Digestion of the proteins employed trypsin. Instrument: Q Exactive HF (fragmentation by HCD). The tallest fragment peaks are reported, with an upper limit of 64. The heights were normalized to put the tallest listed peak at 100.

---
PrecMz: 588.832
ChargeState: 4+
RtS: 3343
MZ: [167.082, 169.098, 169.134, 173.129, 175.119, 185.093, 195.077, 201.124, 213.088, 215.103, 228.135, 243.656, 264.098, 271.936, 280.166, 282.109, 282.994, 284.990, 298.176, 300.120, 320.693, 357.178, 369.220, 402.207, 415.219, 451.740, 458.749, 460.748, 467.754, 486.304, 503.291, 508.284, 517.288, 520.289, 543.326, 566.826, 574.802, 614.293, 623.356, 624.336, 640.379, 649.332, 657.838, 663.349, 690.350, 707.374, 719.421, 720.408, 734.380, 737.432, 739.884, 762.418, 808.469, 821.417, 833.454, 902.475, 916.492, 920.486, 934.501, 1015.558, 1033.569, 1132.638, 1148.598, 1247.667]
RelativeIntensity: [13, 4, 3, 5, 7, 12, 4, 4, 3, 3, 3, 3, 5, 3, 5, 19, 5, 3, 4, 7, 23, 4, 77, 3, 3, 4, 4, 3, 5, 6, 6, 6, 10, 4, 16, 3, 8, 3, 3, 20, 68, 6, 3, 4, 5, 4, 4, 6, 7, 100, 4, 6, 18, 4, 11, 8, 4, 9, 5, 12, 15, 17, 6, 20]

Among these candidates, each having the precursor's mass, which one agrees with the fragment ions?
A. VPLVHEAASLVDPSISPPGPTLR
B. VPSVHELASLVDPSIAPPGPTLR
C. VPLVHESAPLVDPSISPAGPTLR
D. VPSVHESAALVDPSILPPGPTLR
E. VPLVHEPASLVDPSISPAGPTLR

B. Matched b and y ion counts: 8 for A, 21 for B, 6 for C, 10 for D and 4 for E.

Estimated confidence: 0.99
What each peak is:
167.08 internal-PS-H2O
169.10 internal-AP
169.13 a2
173.13 internal-SL-CO
175.12 y1
185.09 internal-PS
201.12 internal-SL
213.09 internal-DP
215.10 internal-VD
243.66 y4^2+
280.17 internal-PSI-H2O
282.11 internal-DPS-H2O
298.18 internal-PSI
300.12 internal-DPS
320.69 y6^2+
369.22 y7^2+
415.22 internal-SLVD
451.74 b9-H2O^2+
460.75 b9^2+
486.30 y4
508.28 b10-H2O^2+
517.29 b10^2+
520.29 b5
543.33 y5
566.83 b11^2+
623.36 y6-NH3
624.34 b12^2+
640.38 y6
649.33 b6
663.35 internal-PSVHEL
707.37 b14-H2O^2+
719.42 y7-H2O
720.41 y7-NH3
737.43 y7
762.42 b7
808.47 y8
833.45 b8
902.48 b9-H2O
920.49 b9
1015.56 b10-H2O
1033.57 b10
1132.64 b11
1247.67 b12